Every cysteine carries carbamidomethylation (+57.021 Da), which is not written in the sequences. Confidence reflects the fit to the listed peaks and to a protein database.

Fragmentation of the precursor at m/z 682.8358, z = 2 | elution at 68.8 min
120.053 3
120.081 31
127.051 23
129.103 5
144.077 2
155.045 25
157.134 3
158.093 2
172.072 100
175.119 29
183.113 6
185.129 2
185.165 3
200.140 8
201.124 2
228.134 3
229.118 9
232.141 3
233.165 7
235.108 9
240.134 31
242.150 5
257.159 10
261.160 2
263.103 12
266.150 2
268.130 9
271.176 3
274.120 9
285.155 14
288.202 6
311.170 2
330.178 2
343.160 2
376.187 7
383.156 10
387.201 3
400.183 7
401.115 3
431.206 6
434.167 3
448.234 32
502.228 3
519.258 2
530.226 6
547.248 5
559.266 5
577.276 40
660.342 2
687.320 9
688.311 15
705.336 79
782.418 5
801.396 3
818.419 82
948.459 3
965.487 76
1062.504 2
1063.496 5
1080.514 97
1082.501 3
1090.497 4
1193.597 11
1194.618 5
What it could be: {"GNIDFLQECLR": "99%"}
Calculated monoisotopic mass: 1363.6554 Da | Precursor mass error: +1.2 ppm | Matched intensity: 88% | Bond coverage: 9 of 10 | Organism: Dreissena polymorpha | Neutral mass: 1363.657 Da | Order not fixed by the main ion series: G1-N2
Fragment annotation: 172.072 is b2, 1080.514 is y8, 818.419 is y6, 705.336 is y5, 965.487 is y7, 577.276 is y4, 448.234 is y3, 120.081 is imm(F), 175.119 is y1, 155.045 is b2-NH3, 688.311 is y5-NH3, 285.155 is b3, 263.103 is internal DF, 1193.597 is y9, 383.156 is b4-NH3, 257.159 is a3, 235.108 is internal DF-CO, 229.118 is internal ID, 687.320 is y5-H2O, 268.130 is b3-NH3, 274.120 is internal CL, 200.140 is internal NI-CO, 400.183 is b4, 233.165 is internal FL-CO, 376.187 is internal IDF, 431.206 is y3-NH3, 530.226 is b5-NH3, 288.202 is y2, 242.150 is internal LQ, 1063.496 is y8-NH3, 559.266 is y4-H2O, 547.248 is b5, 948.459 is y7-NH3, 271.176 is y2-NH3, 801.396 is y6-NH3, 228.134 is internal NI, 144.077 is a2, 1062.504 is y8-H2O, 158.093 is y1-NH3, 343.160 is internal NID, 201.124 is internal ID-CO, 519.258 is a5, 261.160 is internal FL, 660.342 is b6

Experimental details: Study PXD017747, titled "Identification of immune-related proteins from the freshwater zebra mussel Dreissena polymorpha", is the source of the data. The sample material stems from Dreissena polymorpha. Enzyme: trypsin. Data were collected on Q Exactive HF.